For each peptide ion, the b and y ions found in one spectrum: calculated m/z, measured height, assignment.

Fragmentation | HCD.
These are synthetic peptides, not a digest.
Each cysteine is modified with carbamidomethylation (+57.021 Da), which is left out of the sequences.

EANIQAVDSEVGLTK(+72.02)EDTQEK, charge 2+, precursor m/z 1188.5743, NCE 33
147.113 [11] "y1+"
201.087 [31] "b2+"
315.130 [100] "b3+"
428.214 [21] "b4+"
505.262 [43] "y4+"
620.289 [30] "y5+"
627.310 [20] "b6+"
749.331 [45] "y6+"
949.447 [28] "y7+"
1050.495 [41] "y8+"
1220.600 [53] "y10+"
1319.669 [20] "y11+"
1650.771 [18] "y14+"

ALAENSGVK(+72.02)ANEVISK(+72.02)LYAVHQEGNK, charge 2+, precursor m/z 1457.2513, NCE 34
185.128 [15] "b2+"
447.220 [13] "y4+"
575.278 [26] "y5+"
712.337 [100] "y6+"
811.406 [28] "y7+"
882.443 [37] "y8+"
1045.506 [42] "y9+"
1158.590 [24] "y10+"
1445.738 [27] "y12+"
1558.822 [17] "y13+"

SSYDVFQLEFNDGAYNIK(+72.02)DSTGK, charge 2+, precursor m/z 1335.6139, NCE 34
147.113 [8] "y1+"
175.071 [23] "b2+"
204.134 [17] "y2+"
305.182 [18] "y3+"
338.135 [9] "b3+"
392.214 [48] "y4+"
453.162 [76] "b4+"
507.241 [49] "y5+"
552.230 [31] "b5+"
699.298 [5] "b6+"
707.357 [100] "y6+"
820.441 [27] "y7+"
827.357 [7] "b7+"
922.439 [6] "y16++"
934.484 [38] "y8+"
1097.547 [35] "y9+"
1168.584 [10] "y10+"
1225.606 [44] "y11+"
1340.633 [20] "y12+"
1454.676 [27] "y13+"
1601.744 [24] "y14+"
1730.787 [11] "y15+"
1843.871 [15] "y16+"
1971.929 [5] "y17+"

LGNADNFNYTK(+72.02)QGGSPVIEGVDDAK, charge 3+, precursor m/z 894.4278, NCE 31
147.113 [100] "y1+"
171.113 [16] "b2+"
218.150 [22] "y2+"
285.156 [5] "b3+"
333.177 [7] "y3+"
356.193 [15] "b4+"
448.204 [27] "y4+"
471.220 [8] "b5+"
521.774 [9] "y10++"
547.272 [1] "y5+"
585.263 [7] "b6+"
593.801 [9] "y12++"
604.294 [21] "y6+"
622.312 [4] "y13++"
733.336 [51] "y7+"
786.399 [5] "y15++"
820.371 [3] "b15++"
836.923 [2] "y16++"
846.420 [36] "y8+"
868.897 [6] "b16++"
918.432 [11] "b17++"
918.455 [11] "y17++"
945.489 [12] "y9+"
1009.437 [18] "b9+"
1042.542 [80] "y10+"
1110.485 [4] "b10+"
1129.573 [8] "y11+"
1186.595 [40] "y12+"
1243.616 [42] "y13+"
1438.660 [7] "b12+"
1571.791 [10] "y15+"

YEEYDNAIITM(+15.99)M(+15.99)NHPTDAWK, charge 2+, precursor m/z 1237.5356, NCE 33
147.113 [34] "y1+"
293.113 [48] "b2+"
333.192 [18] "y2+"
404.229 [18] "y3+"
422.156 [31] "b3+"
717.357 [100] "y6+"
854.416 [16] "y7+"
885.326 [27] "b7+"
1363.577 [21] "y11+"

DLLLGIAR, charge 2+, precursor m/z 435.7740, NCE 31
175.119 [24] "y1+"
229.118 [90] "b2+"
246.156 [4] "y2+"
321.719 [1] "y6++"
342.202 [33] "b3+"
359.240 [6] "y3+"
416.262 [100] "y4+"
455.286 [2] "b4+"
529.346 [90] "y5+"
642.430 [54] "y6+"
755.514 [1] "y7+"

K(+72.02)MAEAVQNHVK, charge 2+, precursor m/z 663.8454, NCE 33
147.113 [7] "y1+"
246.181 [5] "y2+"
332.164 [37] "b2+"
383.240 [16] "y3+"
403.201 [45] "b3+"
497.283 [14] "y4+"
532.244 [7] "b4+"
541.258 [3] "b9++"
603.281 [4] "b5+"
625.342 [16] "y5+"
724.410 [22] "y6+"
795.447 [40] "y7+"
924.490 [30] "y8+"
995.527 [100] "y9+"
1081.510 [3] "b9+"
1126.567 [29] "y10+"
1180.578 [3] "b10+"

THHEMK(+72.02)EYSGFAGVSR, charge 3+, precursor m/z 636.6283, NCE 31
175.119 [17] "y1+"
239.114 [9] "b2+"
262.151 [6] "y2+"
318.677 [1] "y6++"
361.219 [4] "y3+"
376.173 [7] "b3+"
418.241 [25] "y4+"
418.690 [11] "b6++"
472.235 [1] "y9++"
483.211 [24] "b7++"
489.278 [23] "y5+"
505.215 [11] "b4+"
564.743 [6] "b8++"
608.259 [3] "b9++"
636.346 [100] "y6+"
636.815 [14] "y11++"
693.368 [28] "y7+"
702.335 [2] "y12++"
710.304 [2] "b11++"
745.822 [1] "b12++"
774.333 [2] "b13++"
780.400 [27] "y8+"
836.372 [11] "b6+"
943.463 [10] "y9+"
965.415 [17] "b7+"
1072.506 [6] "y10+"
1128.478 [9] "b8+"
1272.531 [1] "b10+"

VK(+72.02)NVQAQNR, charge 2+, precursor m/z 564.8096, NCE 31
175.119 [19] "y1+"
257.155 [1] "b4++"
289.162 [9] "y2+"
300.192 [45] "b2+"
414.235 [15] "b3+"
417.220 [10] "y3+"
488.258 [34] "y4+"
513.303 [10] "b4+"
515.275 [4] "y8++"
616.316 [26] "y5+"
641.362 [1] "b5+"
715.385 [24] "y6+"
829.427 [100] "y7+"
1029.544 [6] "y8+"

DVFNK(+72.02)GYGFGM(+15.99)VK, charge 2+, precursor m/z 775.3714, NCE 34
147.113 [26] "y1+"
215.103 [46] "b2+"
246.181 [14] "y2+"
362.171 [15] "b3+"
393.217 [10] "y3+"
450.238 [31] "y4+"
476.214 [10] "b4+"
477.222 [2] "b8++"
537.768 [7] "y9++"
594.790 [2] "y10++"
597.307 [16] "y5+"
654.328 [56] "y6+"
676.330 [21] "b5+"
817.391 [27] "y7+"
874.413 [100] "y8+"
1074.529 [26] "y9+"
1188.572 [20] "y10+"
1335.640 [7] "y11+"

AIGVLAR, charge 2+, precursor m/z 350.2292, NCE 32
175.119 [13] "y1+"
185.128 [27] "b2+"
229.658 [1] "y4++"
242.150 [1] "b3+"
246.156 [1] "y2+"
258.169 [4] "y5++"
314.711 [1] "y6++"
341.218 [27] "b4+"
359.240 [1] "y3+"
458.309 [5] "y4+"
515.330 [100] "y5+"
628.414 [5] "y6+"

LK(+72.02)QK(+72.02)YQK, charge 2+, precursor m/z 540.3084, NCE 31
147.113 [44] "y1+"
275.171 [13] "y2+"
314.207 [59] "b2+"
321.695 [1] "b4++"
438.235 [34] "y3+"
442.266 [11] "b3+"
467.256 [1] "b6++"
483.766 [29] "y6++"
638.351 [35] "y4+"
642.382 [17] "b4+"
766.409 [100] "y5+"
805.445 [6] "b5+"
933.504 [2] "b6+"
966.525 [46] "y6+"